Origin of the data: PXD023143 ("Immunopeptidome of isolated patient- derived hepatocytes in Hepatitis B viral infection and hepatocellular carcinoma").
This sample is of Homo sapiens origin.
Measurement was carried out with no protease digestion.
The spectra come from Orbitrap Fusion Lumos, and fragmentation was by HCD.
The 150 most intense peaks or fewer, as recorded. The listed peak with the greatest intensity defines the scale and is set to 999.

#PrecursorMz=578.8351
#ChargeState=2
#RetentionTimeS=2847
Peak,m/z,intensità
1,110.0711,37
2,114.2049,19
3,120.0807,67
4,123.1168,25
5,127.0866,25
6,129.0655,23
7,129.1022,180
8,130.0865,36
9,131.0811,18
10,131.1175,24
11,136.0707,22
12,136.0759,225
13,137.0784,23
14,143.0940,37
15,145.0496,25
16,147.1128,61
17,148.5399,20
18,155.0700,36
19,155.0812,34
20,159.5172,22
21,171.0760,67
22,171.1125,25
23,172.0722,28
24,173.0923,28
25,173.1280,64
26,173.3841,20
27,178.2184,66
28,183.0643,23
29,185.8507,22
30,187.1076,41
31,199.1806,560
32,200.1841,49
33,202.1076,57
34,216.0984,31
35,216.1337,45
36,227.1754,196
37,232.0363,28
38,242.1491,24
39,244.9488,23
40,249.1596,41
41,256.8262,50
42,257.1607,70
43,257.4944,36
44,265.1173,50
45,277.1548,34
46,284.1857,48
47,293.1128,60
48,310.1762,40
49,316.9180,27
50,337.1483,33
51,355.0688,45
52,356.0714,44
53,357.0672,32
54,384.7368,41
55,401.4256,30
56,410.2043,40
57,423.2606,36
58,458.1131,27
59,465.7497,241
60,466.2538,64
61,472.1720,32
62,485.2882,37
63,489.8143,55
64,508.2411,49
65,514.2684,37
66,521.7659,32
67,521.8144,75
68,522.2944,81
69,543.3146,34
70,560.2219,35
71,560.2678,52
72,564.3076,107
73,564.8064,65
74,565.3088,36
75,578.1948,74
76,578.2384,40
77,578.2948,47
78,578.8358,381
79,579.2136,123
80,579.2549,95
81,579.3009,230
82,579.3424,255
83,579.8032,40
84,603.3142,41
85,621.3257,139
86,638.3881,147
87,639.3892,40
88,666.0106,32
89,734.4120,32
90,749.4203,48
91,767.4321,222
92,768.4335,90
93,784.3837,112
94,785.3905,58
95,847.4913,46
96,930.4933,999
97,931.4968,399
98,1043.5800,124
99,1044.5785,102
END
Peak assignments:
y1	147.1128
y2	310.1762
y3	423.2606
y5	638.3881
y6	767.4321
y7	930.4933
y7++	465.7497
y8	1043.5800
y8++	522.2944
b2	227.1754
b6	734.4120
b7	847.4913
y1-H2O	129.1022
y1-NH3	130.0865
y6-H2O	749.4203
a2	199.1806
p++	578.8358
internal-SK	216.1337
internal-LY-CO	249.1596
internal-YE-CO	265.1173
internal-LY	277.1548
internal-YE	293.1128
internal-YESK	508.2411
immonium Y	136.0759
immonium Y isotope	137.0784
a2 isotope	200.1841
y7++ isotope	466.2538
y5 isotope	639.3892
y6 isotope	768.4335
y7 isotope	931.4968
y8 isotope	1044.5785
Candidate sequences:
- LLYESKLYK, almost certain, 99%
Calculated monoisotopic mass: 1155.6540 Da | Mass error: +1.5 ppm | Explained intensity: 58% | Cleavages seen: 7 of 8 | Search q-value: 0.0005 | Taxon: Homo sapiens | Residues the ladder does not order: S5-K6